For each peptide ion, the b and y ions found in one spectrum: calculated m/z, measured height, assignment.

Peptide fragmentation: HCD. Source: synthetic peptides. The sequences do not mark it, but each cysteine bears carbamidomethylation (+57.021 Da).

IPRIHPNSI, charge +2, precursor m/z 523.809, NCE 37
110.071 0.040 = immonium H
132.102 0.040 = y1
219.134 0.050 = y2
309.198 0.070 = b5²⁺
333.177 0.050 = y3
357.724 0.020 = b6²⁺
367.245 0.140 = b3
414.746 0.150 = b7²⁺
430.230 0.160 = y4
458.262 0.040 = b8²⁺
467.267 0.050 = y8²⁺
480.329 0.070 = b4
567.289 0.010 = y5
617.388 1.000 = b5
828.484 0.030 = b7
836.474 0.020 = y7
915.516 0.010 = b8
933.526 0.150 = y8

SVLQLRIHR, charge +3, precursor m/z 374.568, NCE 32
175.119 0.350 = y1
187.108 0.090 = b2
312.178 0.040 = y2
347.727 0.050 = y5²⁺
411.756 0.140 = y6²⁺
425.262 0.050 = y3
468.299 1.000 = y7²⁺
517.833 0.070 = y8²⁺

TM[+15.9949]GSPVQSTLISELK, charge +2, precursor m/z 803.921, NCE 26
147.113 0.080 = y1
249.090 0.430 = b2
260.197 0.100 = y2
306.112 0.110 = b3
389.239 0.030 = y3
393.144 0.700 = b4
476.271 0.260 = y4
490.197 0.020 = b5
589.265 0.110 = b6
589.356 0.080 = y5
607.853 0.210 = y11²⁺
651.369 0.040 = y12²⁺
679.880 0.020 = y13²⁺
702.440 0.070 = y6
717.324 0.070 = b7
753.398 0.050 = y14²⁺
890.519 0.250 = y8
1018.578 0.270 = y9
1117.646 0.050 = y10
1131.571 0.050 = b11
1214.699 1.000 = y11
1301.731 0.070 = y12
1347.646 0.020 = b13
1358.753 0.410 = y13

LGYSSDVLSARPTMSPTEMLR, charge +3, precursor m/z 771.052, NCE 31
171.113 0.090 = b2
175.119 0.100 = y1
288.203 0.010 = y2
334.176 0.060 = b3
419.243 0.050 = y3
421.208 0.030 = b4
581.783 0.010 = y10²⁺
623.267 0.010 = b6
659.834 0.040 = y11²⁺
695.352 0.080 = y12²⁺
722.336 0.020 = b7
738.869 0.360 = y13²⁺
746.387 0.040 = y6
795.411 0.560 = y14²⁺
833.419 0.040 = y7
844.945 0.540 = y15²⁺
902.458 0.350 = y16²⁺
945.974 0.660 = y17²⁺
964.459 0.010 = y8
989.490 1.000 = y18²⁺
1065.507 0.020 = y9
1071.022 0.220 = y19²⁺
1099.533 0.600 = y20²⁺
1162.559 0.140 = y10

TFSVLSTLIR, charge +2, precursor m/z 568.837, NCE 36
175.119 0.150 = y1
249.123 0.260 = b2
288.203 0.030 = y2
336.155 0.100 = b3
401.287 0.030 = y3
502.335 0.090 = y4
589.367 0.410 = y5
702.451 0.580 = y6
801.519 0.220 = y7
888.551 1.000 = y8
1035.620 0.020 = y9

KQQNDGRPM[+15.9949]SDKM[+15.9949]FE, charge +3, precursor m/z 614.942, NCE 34
148.060 0.090 = y1
257.161 0.070 = b2
295.129 0.250 = y2
385.219 0.020 = b3
414.210 0.050 = b7²⁺
442.164 0.050 = y3
508.707 0.020 = y8²⁺
570.259 0.020 = y4
614.289 0.130 = b5
615.268 1.000 = y10²⁺
637.283 0.100 = b11²⁺
672.782 0.020 = y11²⁺
701.331 0.230 = b12²⁺
774.848 0.030 = b13²⁺
793.832 0.080 = y13²⁺
857.862 0.040 = y14²⁺
1016.406 0.010 = y8

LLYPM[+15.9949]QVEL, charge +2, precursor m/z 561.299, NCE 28
132.102 1.000 = y1
227.175 0.744 = b2
261.145 0.122 = y2
390.239 0.171 = b3
634.327 0.207 = b5
732.360 0.378 = y6
762.385 0.732 = b6
861.454 0.463 = b7
895.423 0.183 = y7
990.496 0.342 = b8

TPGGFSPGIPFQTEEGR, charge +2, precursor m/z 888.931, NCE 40
175.119 0.160 = y1
199.108 0.150 = b2
232.140 0.310 = y2
256.129 0.110 = b3
313.151 0.200 = b4
361.183 0.230 = y3
460.219 0.060 = b5
482.230 0.040 = y8²⁺
490.226 0.080 = y4
547.251 0.060 = b6
591.273 0.120 = y5
701.325 0.030 = b8
719.332 0.070 = y6
866.400 0.070 = y7
963.453 1.000 = y8
1076.537 0.050 = y9
1133.559 0.130 = y10
1186.589 0.030 = b12
1230.611 0.650 = y11
1287.637 0.020 = b13
1317.643 0.220 = y12
1464.712 0.040 = y13
1521.733 0.040 = y14
1578.755 0.090 = y15

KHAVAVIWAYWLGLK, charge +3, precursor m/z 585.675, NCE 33
147.113 0.243 = y1
254.156 0.027 = b5²⁺
260.197 0.162 = y2
266.161 0.176 = b2
303.690 0.095 = b6²⁺
317.218 0.473 = y3
337.198 0.095 = b3
360.232 0.054 = b7²⁺
390.226 0.054 = y6²⁺
430.302 0.500 = y4
436.267 0.135 = b4
453.271 0.068 = b8²⁺
488.790 0.054 = b9²⁺
507.304 0.297 = b5
518.784 0.014 = y8²⁺
606.372 1.000 = b6
616.382 0.527 = y5
719.456 0.729 = b7
779.445 0.865 = y6
850.482 0.986 = y7
905.536 0.095 = b8
976.573 0.081 = b9
1036.562 0.595 = y8
1139.636 0.014 = b10
1149.646 0.041 = y9

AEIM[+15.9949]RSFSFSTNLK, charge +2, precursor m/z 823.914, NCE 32
147.113 1.000 = y1
201.087 0.390 = b2
260.197 0.690 = y2
314.171 0.130 = b3
374.240 0.440 = y3
475.287 0.300 = y4
543.258 0.090 = b9²⁺
562.320 0.270 = y5
586.774 0.080 = b10²⁺
617.308 0.070 = b5
694.319 0.130 = b12²⁺
704.340 0.100 = b6
709.388 0.130 = y6
723.874 0.250 = y12²⁺
750.861 0.160 = b13²⁺
796.420 0.220 = y7
851.408 0.170 = b7
938.440 0.280 = b8
943.488 0.110 = y8
1030.520 0.160 = y9
1085.508 0.350 = b9
1172.541 0.250 = b10
1273.588 0.190 = b11
1387.631 0.500 = b12
1500.715 0.150 = b13

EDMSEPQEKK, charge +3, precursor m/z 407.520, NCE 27
138.108 0.010 = y2²⁺
147.113 0.090 = y1
245.077 0.070 = b2
275.208 0.130 = y2
315.184 0.900 = y5²⁺
379.706 0.050 = y6²⁺
404.250 0.080 = y3
423.222 0.810 = y7²⁺
488.742 0.380 = y8²⁺
532.309 0.060 = y4
546.255 0.100 = y9²⁺
629.362 1.000 = y5
758.404 0.060 = y6
845.436 0.190 = y7

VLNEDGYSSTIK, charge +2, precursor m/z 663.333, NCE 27
147.113 0.050 = y1
213.160 0.400 = b2
260.197 0.020 = y2
327.203 0.120 = b3
361.245 0.030 = y3
448.277 0.060 = y4
456.245 0.060 = b4
535.309 0.130 = y5
557.257 0.140 = y10²⁺
571.272 0.040 = b5
613.799 0.120 = y11²⁺
698.372 0.070 = y6
755.393 0.280 = y7
870.420 0.470 = y8
999.463 0.310 = y9
1113.506 1.000 = y10
1226.590 0.090 = y11